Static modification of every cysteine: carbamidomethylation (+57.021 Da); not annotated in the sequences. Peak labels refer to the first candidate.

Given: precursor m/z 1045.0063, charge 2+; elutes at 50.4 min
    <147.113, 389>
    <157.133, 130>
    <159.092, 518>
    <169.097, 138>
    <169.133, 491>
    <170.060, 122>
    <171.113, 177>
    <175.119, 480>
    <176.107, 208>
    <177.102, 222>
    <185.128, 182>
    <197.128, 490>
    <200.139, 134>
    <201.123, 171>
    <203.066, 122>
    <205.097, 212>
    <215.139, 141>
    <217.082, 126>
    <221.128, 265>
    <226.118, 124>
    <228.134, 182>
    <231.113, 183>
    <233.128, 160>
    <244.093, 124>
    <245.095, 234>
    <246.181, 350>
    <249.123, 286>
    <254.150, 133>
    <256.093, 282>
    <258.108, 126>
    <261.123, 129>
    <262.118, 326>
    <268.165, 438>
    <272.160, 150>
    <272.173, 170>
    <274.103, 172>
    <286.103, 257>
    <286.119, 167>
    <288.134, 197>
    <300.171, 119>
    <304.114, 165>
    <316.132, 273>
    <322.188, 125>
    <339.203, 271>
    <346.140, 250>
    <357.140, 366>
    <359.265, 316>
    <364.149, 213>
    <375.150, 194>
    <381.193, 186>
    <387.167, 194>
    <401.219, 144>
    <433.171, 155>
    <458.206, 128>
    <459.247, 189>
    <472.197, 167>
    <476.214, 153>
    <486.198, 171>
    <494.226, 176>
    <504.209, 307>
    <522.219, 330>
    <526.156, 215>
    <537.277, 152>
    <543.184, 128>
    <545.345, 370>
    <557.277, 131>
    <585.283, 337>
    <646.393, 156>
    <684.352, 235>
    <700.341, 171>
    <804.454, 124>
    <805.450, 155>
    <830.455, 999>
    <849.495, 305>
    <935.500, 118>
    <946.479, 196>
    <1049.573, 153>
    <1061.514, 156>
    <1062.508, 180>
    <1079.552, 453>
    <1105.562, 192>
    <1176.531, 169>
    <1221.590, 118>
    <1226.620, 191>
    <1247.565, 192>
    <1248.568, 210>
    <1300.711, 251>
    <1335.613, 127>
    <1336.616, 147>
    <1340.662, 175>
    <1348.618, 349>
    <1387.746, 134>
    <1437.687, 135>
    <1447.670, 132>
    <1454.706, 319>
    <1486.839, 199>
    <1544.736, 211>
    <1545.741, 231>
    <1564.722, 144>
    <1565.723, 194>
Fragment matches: 147.113 [y1]; 246.181 [y2]; 359.265 [y3]; 545.345 [y4]; 646.393 [y5]; 935.500 [y7]; 1079.552 [y9]; 1226.620 [y10]; 1340.662 [y11]; 1454.706 [y12]; 249.123 [b2]; 364.149 [b3]; 522.219 [b5]; 830.455 [y6-H2O]; 1437.687 [y12-NH3]; 231.113 [b2-H2O]; 346.140 [b3-H2O]; 433.171 [b4-H2O]; 504.209 [b5-H2O]; 221.128 [a2]; 494.226 [a5]; 254.150 [int. SAI-H2O]; 256.093 [int. DSA-H2O]; 272.160 [int. SAI]; 274.103 [int. DSA]; 286.103 [int. TDS-H2O]; 304.114 [int. TDS]; 375.150 [int. TDSA]; 401.219 [int. TWL]; 159.092 [immonium W]
ID: FTDSAINNFGSSW[+15.9949]TWLVK
Reliability: favoured
Other candidates: n/a
Observed mass: 2087.998 Da

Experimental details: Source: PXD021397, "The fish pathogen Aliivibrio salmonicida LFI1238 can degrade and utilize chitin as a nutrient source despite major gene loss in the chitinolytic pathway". Organism(s): Aliivibrio salmonicida LFI1238. Sample conditions: strain: LFI1238; medium: minimal medium with 1% beta-chitin as sole carbon source; time: mid-exponential phase. Protein digestion was performed with trypsin. MS/MS on Q Exactive, fragmentation by HCD.